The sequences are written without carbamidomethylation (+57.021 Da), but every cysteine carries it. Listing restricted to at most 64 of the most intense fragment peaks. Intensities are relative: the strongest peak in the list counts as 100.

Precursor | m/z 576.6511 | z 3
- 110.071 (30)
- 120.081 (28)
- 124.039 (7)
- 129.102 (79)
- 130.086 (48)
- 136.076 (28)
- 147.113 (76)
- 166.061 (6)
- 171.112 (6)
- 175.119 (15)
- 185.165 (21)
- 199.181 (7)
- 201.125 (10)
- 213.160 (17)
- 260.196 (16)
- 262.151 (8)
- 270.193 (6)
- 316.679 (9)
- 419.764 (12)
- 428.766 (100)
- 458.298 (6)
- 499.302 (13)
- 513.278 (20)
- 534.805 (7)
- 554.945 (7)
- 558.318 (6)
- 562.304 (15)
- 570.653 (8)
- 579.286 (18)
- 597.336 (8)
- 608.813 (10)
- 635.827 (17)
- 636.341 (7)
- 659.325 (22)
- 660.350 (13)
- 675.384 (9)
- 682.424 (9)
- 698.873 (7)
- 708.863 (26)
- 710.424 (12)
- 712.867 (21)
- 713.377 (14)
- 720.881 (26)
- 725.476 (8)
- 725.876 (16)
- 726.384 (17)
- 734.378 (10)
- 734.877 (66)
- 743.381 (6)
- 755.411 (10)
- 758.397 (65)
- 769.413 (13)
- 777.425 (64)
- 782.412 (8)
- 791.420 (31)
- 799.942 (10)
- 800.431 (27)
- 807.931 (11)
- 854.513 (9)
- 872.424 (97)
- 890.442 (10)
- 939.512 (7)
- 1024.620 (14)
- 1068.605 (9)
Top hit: LRNEFPDERIPTLK
Confidence: 0.99
Mods: none
Molecular formula: C77H126N22O23
Mass error: -3.0 ppm
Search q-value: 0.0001
Source protein: Glycerophosphodiester phosphodiesterase 1 (Gde1, Q9JL56)
Precursor neutral mass: 1726.931 Da
Peak identities:
y1 +K 147.113
y2 +L 260.196
y4 +PT 458.298
y7^2 +ERI 428.766
y9 +PD 1068.605
y9^2 534.805
y13^2 807.931
b2 +LR 270.193
b4 +NE 513.278
b5 +F 660.350
b7 +PD 872.424
b9^2 +ER 579.286
b10^2 +I 635.827
b12^2 +PT 734.877
b13^2 +L 791.420
y1-H2O 129.102
y1-NH3 130.086
y7-H2O^2 419.764
y12-H2O^2 720.881
b12-H2O^2 725.876
b13-H2O^2 782.412
p-H2O^3 570.653
Imm-F 120.081
b12-H2O^2 M+1 726.384

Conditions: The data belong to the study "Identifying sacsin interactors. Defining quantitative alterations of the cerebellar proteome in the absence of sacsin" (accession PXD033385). Species listed for the study: Homo sapiens and Mus musculus. Sample conditions: strain: C57BL/6; material: cerebellum; genotype: Sacs knockout; extract: whole tissue lysate (8 M urea); method: Orbitrap Exploris 480. The protein sample was treated with trypsin for digestion. These are HCD spectra.